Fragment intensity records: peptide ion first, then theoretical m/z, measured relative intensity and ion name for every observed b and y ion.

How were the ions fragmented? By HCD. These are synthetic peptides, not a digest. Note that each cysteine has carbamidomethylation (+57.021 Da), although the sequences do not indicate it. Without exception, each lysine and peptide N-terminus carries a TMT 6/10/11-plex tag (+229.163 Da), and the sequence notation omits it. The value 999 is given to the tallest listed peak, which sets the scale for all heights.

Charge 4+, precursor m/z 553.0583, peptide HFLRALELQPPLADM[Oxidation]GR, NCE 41
175.1190 [150] = y1
232.1404 [60] = y2
323.2061 [10] = b6^3
366.2203 [30] = b7^3
367.2291 [140] = b1
379.1758 [80] = y3
388.1920 [70] = y7^2
392.2450 [160] = b4^2
427.7635 [90] = b5^2
436.7184 [60] = y8^2
484.3056 [190] = b6^2
514.2975 [100] = b2
548.8269 [999] = b7^2
565.2399 [150] = y5
605.3689 [170] = b8^2
627.3816 [50] = b3
669.3982 [140] = b9^2
678.3239 [90] = y6
766.4510 [70] = b11^2
775.3767 [130] = y7
783.4827 [20] = b4
854.5198 [10] = b5
872.4294 [30] = y8
967.6039 [20] = b6
1096.6465 [140] = b7
1209.7306 [30] = b8

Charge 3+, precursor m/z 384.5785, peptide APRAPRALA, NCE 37
203.1390 [115] = y2
264.1686 [26] = y5^2
274.1761 [26] = y3
277.6842 [500] = b3^2
301.2073 [999] = b1
313.2028 [269] = b4^2
361.7292 [64] = b5^2
426.2641 [320] = y8^2
430.2773 [77] = y4
439.7797 [38] = b6^2
475.2983 [13] = b7^2
527.3300 [666] = y5
598.3671 [333] = y6
722.4510 [26] = b5

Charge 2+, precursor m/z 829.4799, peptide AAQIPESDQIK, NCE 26
301.2073 [130] = b1
372.2444 [130] = b2
376.2757 [210] = y1
489.3598 [50] = y2
500.3030 [300] = b3
523.2900 [20] = y7^2
613.3871 [879] = b4
617.4184 [400] = y3
732.4453 [20] = y4
819.4774 [80] = y5
839.4824 [90] = b6
1041.5414 [330] = b8
1045.5728 [999] = y7
1158.6567 [120] = y8
1169.6000 [30] = b9
1282.6841 [120] = b10
1286.7153 [60] = y9
1357.7524 [90] = y10

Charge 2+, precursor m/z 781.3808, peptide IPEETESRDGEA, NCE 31
343.2543 [999] = b1
569.3496 [30] = b3
586.3115 [50] = b8^2
610.2573 [80] = y11^2
634.2791 [170] = y6
643.8250 [200] = b9^2
698.3922 [50] = b4
736.8569 [130] = b11^2
763.3217 [10] = y7
799.4399 [20] = b5
864.3694 [50] = y8
928.4825 [90] = b6
993.4120 [40] = y9
1015.5145 [10] = b7
1122.4546 [10] = y10
1219.5073 [599] = y11

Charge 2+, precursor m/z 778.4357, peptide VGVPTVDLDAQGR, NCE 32
175.1190 [100] = y1
232.1404 [30] = y2
329.2386 [290] = b1
360.1990 [20] = y3
386.2601 [430] = b2
431.2361 [729] = y4
485.3285 [949] = b3
536.2751 [30] = y10^2
546.2631 [30] = y5
582.3813 [10] = b4
659.3471 [490] = y6
683.4290 [70] = b5
774.3741 [40] = y7
782.4974 [70] = b6
873.4424 [30] = y8
897.5243 [310] = b7
974.4902 [40] = y9
1010.6083 [30] = b8
1071.5430 [999] = y10
1125.6353 [290] = b9
1170.6113 [60] = y11
1196.6724 [50] = b10
1227.6328 [410] = y12
1324.7310 [20] = b11
1381.7524 [40] = b12

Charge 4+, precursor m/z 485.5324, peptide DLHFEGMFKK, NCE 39
298.1737 [480] = b3^2
345.1971 [619] = b1
367.2704 [70] = y2^2
371.7079 [60] = b4^2
376.2757 [170] = y1
436.2292 [70] = b5^2
440.8047 [200] = y3^2
458.2812 [999] = b2
464.7399 [120] = b6^2
494.6161 [40] = y8^3
506.3249 [110] = y4^2
532.3109 [10] = y9^3
534.8356 [789] = y5^2
595.3401 [509] = b3
599.3569 [699] = y6^2
672.8911 [440] = y7^2
733.5336 [10] = y2
742.4086 [20] = b4
880.6021 [10] = y3

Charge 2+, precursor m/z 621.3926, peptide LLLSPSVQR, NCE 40
175.1190 [799] = y1
303.1775 [100] = y2
343.2543 [999] = b1
402.2459 [50] = y3
456.3383 [669] = b2
489.2780 [20] = y4
569.4224 [440] = b3
586.3307 [230] = y5
656.4544 [490] = b4
673.3628 [220] = y6
786.4468 [230] = y7
840.5392 [190] = b6
899.5309 [280] = y8
939.6076 [50] = b7
1067.6663 [70] = b8